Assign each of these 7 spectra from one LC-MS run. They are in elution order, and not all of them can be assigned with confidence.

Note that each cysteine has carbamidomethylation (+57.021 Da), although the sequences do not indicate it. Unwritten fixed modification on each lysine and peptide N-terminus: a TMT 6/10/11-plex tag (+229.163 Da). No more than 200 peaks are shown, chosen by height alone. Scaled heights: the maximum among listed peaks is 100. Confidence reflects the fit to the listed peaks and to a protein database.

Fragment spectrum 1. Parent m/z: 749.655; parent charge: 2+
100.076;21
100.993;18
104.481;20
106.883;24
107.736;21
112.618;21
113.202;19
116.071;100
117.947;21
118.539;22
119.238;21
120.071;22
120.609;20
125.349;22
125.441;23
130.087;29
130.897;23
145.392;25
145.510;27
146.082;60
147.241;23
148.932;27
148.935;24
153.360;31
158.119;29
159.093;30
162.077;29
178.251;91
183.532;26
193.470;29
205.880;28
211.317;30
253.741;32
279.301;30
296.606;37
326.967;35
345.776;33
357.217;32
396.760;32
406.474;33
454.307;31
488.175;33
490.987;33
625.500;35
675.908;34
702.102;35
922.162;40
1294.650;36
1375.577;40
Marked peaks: -
ID: no reliable match

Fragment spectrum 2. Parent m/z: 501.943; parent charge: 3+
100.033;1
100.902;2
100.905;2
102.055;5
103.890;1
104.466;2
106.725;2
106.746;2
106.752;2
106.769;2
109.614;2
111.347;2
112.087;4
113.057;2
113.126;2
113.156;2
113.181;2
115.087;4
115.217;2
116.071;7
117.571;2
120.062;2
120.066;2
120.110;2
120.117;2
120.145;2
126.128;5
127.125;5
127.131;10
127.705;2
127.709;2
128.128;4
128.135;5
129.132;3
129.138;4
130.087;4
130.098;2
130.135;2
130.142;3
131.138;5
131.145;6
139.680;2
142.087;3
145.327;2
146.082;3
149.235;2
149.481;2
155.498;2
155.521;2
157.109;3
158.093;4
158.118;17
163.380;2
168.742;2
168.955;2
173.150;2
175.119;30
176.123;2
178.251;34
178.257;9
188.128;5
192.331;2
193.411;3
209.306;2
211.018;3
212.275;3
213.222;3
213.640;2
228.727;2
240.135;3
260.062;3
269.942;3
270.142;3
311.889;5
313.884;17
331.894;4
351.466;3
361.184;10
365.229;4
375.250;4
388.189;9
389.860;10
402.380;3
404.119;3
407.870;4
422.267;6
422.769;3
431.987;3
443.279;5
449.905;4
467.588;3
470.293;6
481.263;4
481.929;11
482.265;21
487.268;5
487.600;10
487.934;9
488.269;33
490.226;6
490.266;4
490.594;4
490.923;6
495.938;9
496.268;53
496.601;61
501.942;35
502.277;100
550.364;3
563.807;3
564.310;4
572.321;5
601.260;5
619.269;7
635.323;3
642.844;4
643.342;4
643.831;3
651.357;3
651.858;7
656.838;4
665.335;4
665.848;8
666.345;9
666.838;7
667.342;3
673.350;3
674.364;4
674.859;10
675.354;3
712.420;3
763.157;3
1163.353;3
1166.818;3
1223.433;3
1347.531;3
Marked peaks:
imm. E: 102.055
imm. R-NH3: 112.087
tag reporter: 126.128
tag reporter: 127.125
tag reporter: 127.131
tag reporter: 128.128
tag reporter: 128.135
tag reporter: 129.132
tag reporter: 129.138
tag reporter: 130.135
tag reporter: 130.142
tag reporter: 131.138
tag reporter: 131.145
y1-H2O: 157.109
y1-NH3: 158.093
y1: 175.119
y1 13C: 176.123
y3: 361.184
b4++: 365.229
y6++: 388.189
b5++: 443.279
b2-NH3: 470.293
y4: 490.226
precursor-H2O+++: 495.938
precursor-NH3+++: 496.268
precursor-NH3+++ 13C: 496.601
precursor+++: 501.942
b7-NH3++: 563.807
b7-NH3++ 13C: 564.310
b7++: 572.321
y5-H2O: 601.260
y5: 619.269
b9-NH3++: 656.838
b4-NH3: 712.420
ID: TRIEREEGER (likely)

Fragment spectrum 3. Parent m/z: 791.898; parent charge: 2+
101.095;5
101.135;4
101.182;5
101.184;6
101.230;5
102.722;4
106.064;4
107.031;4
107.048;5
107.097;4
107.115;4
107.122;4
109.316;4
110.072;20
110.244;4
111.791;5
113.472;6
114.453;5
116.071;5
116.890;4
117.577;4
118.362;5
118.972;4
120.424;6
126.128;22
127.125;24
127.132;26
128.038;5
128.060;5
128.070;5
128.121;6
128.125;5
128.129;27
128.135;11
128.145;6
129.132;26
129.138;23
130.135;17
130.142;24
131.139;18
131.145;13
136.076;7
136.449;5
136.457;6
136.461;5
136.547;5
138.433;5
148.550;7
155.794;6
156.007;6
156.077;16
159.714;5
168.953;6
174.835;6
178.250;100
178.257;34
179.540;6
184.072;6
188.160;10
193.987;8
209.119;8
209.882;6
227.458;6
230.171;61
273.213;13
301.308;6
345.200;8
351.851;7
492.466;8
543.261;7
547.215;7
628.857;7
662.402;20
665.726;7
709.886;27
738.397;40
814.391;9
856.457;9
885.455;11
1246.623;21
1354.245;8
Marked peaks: -
ID: unassigned

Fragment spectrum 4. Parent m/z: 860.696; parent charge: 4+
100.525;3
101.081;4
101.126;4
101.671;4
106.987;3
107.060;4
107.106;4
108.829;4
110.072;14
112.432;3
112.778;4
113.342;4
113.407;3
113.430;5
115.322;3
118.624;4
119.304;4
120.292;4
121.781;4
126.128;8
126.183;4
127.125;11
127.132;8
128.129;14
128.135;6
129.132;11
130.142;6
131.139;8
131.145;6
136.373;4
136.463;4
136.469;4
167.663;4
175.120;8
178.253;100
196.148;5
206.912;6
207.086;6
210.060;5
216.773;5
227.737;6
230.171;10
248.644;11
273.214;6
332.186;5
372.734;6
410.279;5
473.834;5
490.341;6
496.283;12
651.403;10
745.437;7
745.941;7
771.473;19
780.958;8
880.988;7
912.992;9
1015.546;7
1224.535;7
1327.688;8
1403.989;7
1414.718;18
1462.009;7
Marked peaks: -
ID: unidentified

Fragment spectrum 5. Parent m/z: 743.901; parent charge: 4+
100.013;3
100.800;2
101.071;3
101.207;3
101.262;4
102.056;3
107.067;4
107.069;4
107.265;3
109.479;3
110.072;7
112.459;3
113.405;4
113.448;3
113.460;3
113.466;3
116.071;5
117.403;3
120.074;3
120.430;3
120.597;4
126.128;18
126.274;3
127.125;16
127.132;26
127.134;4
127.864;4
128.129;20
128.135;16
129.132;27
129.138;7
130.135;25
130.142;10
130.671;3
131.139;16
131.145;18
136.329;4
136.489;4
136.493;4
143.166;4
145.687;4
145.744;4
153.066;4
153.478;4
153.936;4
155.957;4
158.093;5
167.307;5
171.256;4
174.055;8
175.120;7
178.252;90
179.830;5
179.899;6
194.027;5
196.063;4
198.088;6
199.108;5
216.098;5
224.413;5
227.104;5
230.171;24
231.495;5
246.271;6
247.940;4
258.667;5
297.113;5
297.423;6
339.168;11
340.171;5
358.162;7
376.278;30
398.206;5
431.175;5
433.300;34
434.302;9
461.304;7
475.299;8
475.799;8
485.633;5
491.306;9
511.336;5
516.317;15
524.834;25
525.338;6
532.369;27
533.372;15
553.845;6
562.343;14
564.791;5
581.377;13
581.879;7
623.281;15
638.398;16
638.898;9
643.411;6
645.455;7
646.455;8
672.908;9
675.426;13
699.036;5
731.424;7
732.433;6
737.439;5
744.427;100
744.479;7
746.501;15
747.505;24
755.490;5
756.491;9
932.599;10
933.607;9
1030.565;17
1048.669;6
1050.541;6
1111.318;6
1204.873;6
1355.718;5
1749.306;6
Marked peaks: -
ID: no confident match

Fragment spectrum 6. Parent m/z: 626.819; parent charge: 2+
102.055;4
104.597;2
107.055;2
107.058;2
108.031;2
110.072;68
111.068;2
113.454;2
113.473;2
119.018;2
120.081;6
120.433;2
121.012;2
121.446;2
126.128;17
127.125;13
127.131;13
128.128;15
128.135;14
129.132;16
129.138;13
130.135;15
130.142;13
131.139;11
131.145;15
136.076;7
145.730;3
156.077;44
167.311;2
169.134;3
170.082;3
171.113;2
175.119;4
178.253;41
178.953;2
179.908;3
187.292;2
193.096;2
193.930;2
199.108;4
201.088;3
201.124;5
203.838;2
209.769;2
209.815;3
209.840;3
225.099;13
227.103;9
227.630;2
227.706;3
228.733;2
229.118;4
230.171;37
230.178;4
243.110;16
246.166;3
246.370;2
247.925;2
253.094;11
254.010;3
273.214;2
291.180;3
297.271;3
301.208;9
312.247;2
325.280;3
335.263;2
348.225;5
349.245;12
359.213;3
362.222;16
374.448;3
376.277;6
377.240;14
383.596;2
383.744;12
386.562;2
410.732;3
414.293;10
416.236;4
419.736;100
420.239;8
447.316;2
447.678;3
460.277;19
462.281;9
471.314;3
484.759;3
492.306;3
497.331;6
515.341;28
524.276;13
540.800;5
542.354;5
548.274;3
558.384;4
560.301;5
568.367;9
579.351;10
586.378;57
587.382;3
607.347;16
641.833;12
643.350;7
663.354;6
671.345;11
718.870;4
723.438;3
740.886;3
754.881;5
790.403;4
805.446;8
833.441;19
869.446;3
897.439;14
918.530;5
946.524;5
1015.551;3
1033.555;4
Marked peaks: -
ID: not identified

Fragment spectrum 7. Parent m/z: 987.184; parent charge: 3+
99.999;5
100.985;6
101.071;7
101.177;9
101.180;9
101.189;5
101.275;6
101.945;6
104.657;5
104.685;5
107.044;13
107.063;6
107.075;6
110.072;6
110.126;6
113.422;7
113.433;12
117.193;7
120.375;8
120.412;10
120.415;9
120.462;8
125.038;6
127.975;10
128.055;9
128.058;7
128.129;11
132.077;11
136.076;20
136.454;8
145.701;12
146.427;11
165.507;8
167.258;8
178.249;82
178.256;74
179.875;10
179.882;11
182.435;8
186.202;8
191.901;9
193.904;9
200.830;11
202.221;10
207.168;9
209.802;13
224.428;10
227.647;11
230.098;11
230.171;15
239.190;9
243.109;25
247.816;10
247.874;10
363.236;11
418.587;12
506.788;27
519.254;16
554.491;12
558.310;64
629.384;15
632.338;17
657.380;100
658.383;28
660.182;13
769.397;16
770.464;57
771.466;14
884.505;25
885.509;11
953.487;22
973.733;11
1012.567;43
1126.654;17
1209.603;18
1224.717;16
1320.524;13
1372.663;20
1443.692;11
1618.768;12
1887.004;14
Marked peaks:
imm. Q: 101.071
imm. H: 110.072
tag reporter: 128.129
imm. Y: 136.076
cleaved tag: 230.171
y4: 519.254
b3: 558.310
a4: 629.384
y5: 632.338
b4: 657.380
b4 13C: 658.383
y6: 769.397
b5: 770.464
b5 13C: 771.466
b6: 884.505
b6 13C: 885.509
y8-CH4SO: 953.487
b7: 1012.567
y10-CH4SO: 1209.603
b9: 1224.717
y11-CH4SO: 1372.663
ID: QAEVINQLVEGLYQQM(ox)THLSQER (very likely)
Calculated mass: 2958.5072 Da; Protein's organism: Desulfitobacterium hafniense

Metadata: Origin (species): Desulfitobacterium hafniense DCB-2. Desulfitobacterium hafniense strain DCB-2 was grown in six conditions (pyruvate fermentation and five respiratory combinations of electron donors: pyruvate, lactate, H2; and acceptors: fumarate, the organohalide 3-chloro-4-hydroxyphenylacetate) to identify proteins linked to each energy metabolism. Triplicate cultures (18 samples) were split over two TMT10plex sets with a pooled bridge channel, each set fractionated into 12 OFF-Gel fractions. The protease here was trypsin. The fragmentation method was HCD, and the measurements were made on Orbitrap Fusion Lumos.